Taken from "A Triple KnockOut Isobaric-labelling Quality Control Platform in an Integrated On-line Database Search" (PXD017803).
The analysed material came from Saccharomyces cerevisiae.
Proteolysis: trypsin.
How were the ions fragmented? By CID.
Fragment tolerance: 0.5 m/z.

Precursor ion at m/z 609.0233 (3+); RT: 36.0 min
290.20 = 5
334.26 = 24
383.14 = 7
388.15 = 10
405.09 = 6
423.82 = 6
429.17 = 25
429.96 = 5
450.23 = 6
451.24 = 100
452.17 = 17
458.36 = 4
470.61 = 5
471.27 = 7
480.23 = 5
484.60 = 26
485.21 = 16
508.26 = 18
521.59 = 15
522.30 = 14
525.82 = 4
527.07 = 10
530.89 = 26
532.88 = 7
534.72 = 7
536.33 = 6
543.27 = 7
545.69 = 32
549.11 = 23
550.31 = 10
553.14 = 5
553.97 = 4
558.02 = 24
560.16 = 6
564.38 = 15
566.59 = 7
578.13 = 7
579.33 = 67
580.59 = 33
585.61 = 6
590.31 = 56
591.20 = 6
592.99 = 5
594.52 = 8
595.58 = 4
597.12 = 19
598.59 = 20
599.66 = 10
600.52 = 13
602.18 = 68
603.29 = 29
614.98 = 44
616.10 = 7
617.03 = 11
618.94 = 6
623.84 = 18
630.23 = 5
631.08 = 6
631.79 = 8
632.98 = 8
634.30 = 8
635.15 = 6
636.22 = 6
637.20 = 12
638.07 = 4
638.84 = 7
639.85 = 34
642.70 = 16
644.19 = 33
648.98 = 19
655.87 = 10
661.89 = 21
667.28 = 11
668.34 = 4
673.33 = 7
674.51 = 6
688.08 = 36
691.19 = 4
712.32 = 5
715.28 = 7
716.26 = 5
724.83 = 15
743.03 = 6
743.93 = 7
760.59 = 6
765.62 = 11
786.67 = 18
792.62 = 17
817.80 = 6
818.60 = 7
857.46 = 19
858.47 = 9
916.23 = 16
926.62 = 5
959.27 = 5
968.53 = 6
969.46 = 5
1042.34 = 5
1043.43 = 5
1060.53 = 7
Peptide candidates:
1. [iTRAQ8plex]-APEIMLTWQK[iTRAQ8plex] | 95%
Monoisotopic mass: 1824.0429 Da
Intensity explained: 30%
Cleavages seen: 5 of 9
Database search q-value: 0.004
Protein's organism: Saccharomyces cerevisiae
Precursor neutral mass: 1824.048 Da
Peak labels: 451.24: y1; 452.17: y1 M+1; 530.89: b7++; 579.33: y2; 602.18: b3; 603.29: b3 M+1; 614.98: b8-H2O++; 623.84: b8++; 688.08: b9++; 715.28: b4; 765.62: y3; 1060.53: b7